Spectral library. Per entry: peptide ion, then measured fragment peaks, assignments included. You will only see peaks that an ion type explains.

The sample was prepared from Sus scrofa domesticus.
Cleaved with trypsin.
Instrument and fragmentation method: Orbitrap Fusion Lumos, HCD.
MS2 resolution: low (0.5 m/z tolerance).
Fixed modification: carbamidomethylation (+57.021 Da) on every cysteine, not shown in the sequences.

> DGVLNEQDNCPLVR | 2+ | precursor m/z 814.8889
175.2 448 y1
244.1 176 a3
272.1 962 b3
357.1 160 a4
385.2 136 b4
482.1 257 b5-NH3
484.3 774 y4
485.3 278 y4+i
499.3 155 b5
611.3 198 b6-NH3
622.7 109 y10^2
628.2 196 b6
644.3 175 y5
679.4 194 y11^2
756.5 116 b7
758.4 407 y6
759.3 144 y6+i
873.3 572 y7
874.3 297 y7+i
984.3 142 y8-NH3
1001.3 789 y8
1002.3 619 y8+i
1112.3 120 y9-H2O
1113.4 128 y9-NH3
1130.4 681 y9
1131.4 444 y9+i
1227.4 127 y10-NH3
1244.4 999 y10
1245.4 503 y10+i
1357.5 311 y11
1358.5 162 y11+i
Probability correct: 99%

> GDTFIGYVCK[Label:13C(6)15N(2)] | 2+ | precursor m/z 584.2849
120.1 190 immonium F
136.1 62 immonium Y
145.1 52 a2
155.0 102 y1
173.1 84 b2
256.1 145 b3-H2O
274.1 284 b3
297.2 71 y2-H2O
315.1 445 y2
393.1 130 a4
403.2 212 b4-H2O
414.1 179 y3
421.2 131 b4
447.9 48 y7^2
498.2 69 y8^2
534.1 48 b5
575.4 118 p-H2O^2
577.1 175 y4
578.3 58 y4+i
634.2 999 y5
635.2 472 y5+i
747.2 786 y6
748.3 394 y6+i
853.4 82 b8
894.4 211 y7
995.5 97 y8
Probability correct: 99%

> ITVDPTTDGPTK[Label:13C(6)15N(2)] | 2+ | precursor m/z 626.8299
187.2 400 a2
197.2 211 b2-H2O
215.2 550 b2
296.2 190 b3-H2O
410.2 190 y4
412.7 237 y8^2
429.1 130 b4
430.2 36 b4+i
470.2 67 y9^2
525.1 51 y5
609.2 111 b6-H2O or y6-NH3
727.3 86 y7
807.3 40 y8-NH3
824.3 999 y8
825.3 387 y8+i
939.4 572 y9
940.4 259 y9+i
1038.4 560 y10
1039.4 303 y10+i
1139.4 203 y11
1140.5 65 y11+i
Probability correct: 99%

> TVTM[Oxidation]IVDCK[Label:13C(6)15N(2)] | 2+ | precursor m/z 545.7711
137.1 41 y1-H2O
155.2 75 y1
173.0 999 a2
201.1 328 b2
302.1 41 b3
315.2 234 y2
412.1 42 y3-H2O
430.1 122 y3
445.8 262 y7^2
449.2 37 b4
529.2 175 y4
530.1 33 y4+i
537.0 224 p-H2O^2
642.3 264 y5
758.3 34 b7-H2O
789.2 123 y6
790.2 38 y6+i
872.4 47 y7-H2O
890.3 616 y7
891.4 243 y7+i
Probability correct: 99%

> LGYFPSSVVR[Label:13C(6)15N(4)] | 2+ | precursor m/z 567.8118
120.1 58 immonium F
136.1 425 immonium Y
171.0 64 b2
185.2 35 y1
284.2 30 y2
327.8 144 y6^2
334.1 295 b3
401.2 59 y7^2
453.2 108 y4-NH3 or a4
470.3 25 y4
481.0 52 b4
557.3 54 y5
558.4 23 y5+i
636.3 20 y6-H2O
648.2 39 b6-NH3
654.3 999 y6
655.3 274 y6+i
801.4 238 y7
802.4 70 y7+i
964.3 51 y8
965.4 33 y8+i
1021.5 119 y9
1022.5 50 y9+i
Probability correct: 99%